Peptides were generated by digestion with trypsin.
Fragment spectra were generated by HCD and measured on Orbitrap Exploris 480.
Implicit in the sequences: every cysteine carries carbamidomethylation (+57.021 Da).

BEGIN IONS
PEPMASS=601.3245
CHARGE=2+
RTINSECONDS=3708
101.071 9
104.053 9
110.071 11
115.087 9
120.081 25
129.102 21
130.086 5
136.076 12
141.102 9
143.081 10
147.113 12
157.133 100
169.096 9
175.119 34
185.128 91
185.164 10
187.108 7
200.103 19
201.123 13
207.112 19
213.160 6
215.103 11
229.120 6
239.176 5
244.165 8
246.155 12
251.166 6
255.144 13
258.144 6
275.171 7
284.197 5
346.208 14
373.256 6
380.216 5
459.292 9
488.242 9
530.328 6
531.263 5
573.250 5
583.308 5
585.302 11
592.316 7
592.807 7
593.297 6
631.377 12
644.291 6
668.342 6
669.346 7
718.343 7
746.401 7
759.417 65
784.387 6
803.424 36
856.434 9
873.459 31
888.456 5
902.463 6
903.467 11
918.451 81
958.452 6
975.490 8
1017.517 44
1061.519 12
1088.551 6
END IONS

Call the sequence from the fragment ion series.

Precursor record: m/z 601.3245 | charge 2+ | neutral mass 1200.634 Da.

y series, C-terminal residue first, counted from water plus a proton (19.018):
y1 147.113: +128.095 = K
y2 275.171: +128.058 = Q
y3 346.208: +71.037 = A
y4 459.292: +113.084 = L/I
y5 530.328: +71.036 = A
y6 631.377: +101.049 = T
y7 746.401: +115.024 = D
y8 803.424: +57.023 = G
y9 918.451: +115.027 = possibly D
y10 1017.517: +99.066 = V
Remaining mass between the last y ion and MH+: 184.12 = tentatively A + L/I, order unknown

Start at 1.007 (a proton) and follow the b series from the N-terminus:
b2 185.128: +184.121 = tentatively A + L/I, order unknown
b3 284.197: +99.069 = V
b(n) 856.434: +572.237 = a gap, not read here
Interval from the last b ion to the full peptide (MH+ less H2O): 327.20 = a gap, not read here

What the steps support is [184.121]V[115.027]GDTALAQK; they leave the rest open. Each L may be isoleucine.

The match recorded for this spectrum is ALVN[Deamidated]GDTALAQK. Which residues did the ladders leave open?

184.121 = AL (calculated 184.121)
115.027 = N[Deamidated] (calculated 115.027)
Its calculated mass is 1200.635 Da, and the precursor gives 1200.634.

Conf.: 99%
Peak assignments:
| m/z | ion |
|---|---|
| 147.113 | y_1 |
| 275.171 | y_2 |
| 346.208 | y_3 |
| 459.292 | y_4 |
| 530.328 | y_5 |
| 631.377 | y_6 |
| 746.401 | y_7 |
| 803.424 | y_8 |
| 918.451 | y_9 |
| 1017.517 | y_10 |
| 185.128 | b_2 |
| 284.197 | b_3 |
| 856.434 | b_9 |
| 129.102 | y_1-H2O |
| 130.086 | y_1-NH3 |
| 258.144 | y_2-NH3 |
| 157.133 | a_2 |
| 592.316 | p-H2O(2+) |
| 592.807 | p-NH3(2+) |
| 185.164 | internal-LV-CO |
| 187.108 | internal-VN[Deamidated]-CO |
| 200.103 | internal-AQ |
| 213.160 | internal-LV |
| 215.103 | internal-VN[Deamidated] |
| 101.071 | imm Q |